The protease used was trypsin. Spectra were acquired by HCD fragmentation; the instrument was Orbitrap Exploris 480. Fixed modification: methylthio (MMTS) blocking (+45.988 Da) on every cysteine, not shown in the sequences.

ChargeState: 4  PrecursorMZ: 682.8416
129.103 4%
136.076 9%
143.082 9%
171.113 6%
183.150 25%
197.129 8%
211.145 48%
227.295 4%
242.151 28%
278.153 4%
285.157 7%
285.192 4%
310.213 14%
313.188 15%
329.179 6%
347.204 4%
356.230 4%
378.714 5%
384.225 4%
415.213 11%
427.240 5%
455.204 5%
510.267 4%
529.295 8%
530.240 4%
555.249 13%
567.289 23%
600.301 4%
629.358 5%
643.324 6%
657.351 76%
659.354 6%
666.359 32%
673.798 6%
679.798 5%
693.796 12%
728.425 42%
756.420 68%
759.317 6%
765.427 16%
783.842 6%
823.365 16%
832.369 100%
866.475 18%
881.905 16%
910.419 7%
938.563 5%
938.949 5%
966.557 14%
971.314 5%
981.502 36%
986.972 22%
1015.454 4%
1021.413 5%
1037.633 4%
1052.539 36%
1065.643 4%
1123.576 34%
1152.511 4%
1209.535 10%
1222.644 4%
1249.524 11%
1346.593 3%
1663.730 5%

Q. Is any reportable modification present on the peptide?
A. No modifications to list.

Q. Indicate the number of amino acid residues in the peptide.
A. 25 residues in total.

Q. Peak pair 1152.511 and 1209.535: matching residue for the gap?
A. Here the gap is 57.024, a match for glycine (G) with its residue mass of 57.021.

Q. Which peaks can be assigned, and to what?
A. 278.153 y2 +MK, 415.213 y3 +H, 530.240 y4 +D, 643.324 y5 +I, 1015.454 y8 +EQD, 1152.511 y9 +H, 1209.535 y10 +G, 1346.593 y11 +H, 673.798 y11^2, 783.842 y13^2 +GY, 1663.730 y14 +P, 832.369 y14^2, 555.249 y14^3, 881.905 y15^2 +V, 986.972 y17^2 +PL, 529.295 b5, 657.351 b7 +AG, 329.179 b7^2, 756.420 b8 +V, 378.714 b8^2, 427.240 b9^2 +P, 966.557 b10 +L, 129.103 y1-H2O, 823.365 y14-H2O^2, 629.358 a7, 728.425 a8, 938.563 a10, 143.082 internal AA, 183.150 internal PL-CO, 197.129 internal VP, 211.145 internal PL, 310.213 internal VPL, 455.204 internal PGYH, 136.076 immonium Y

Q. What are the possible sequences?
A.
#1 RIMGAAGVPLVPGYHGHEQDIDHMK (high, 99%)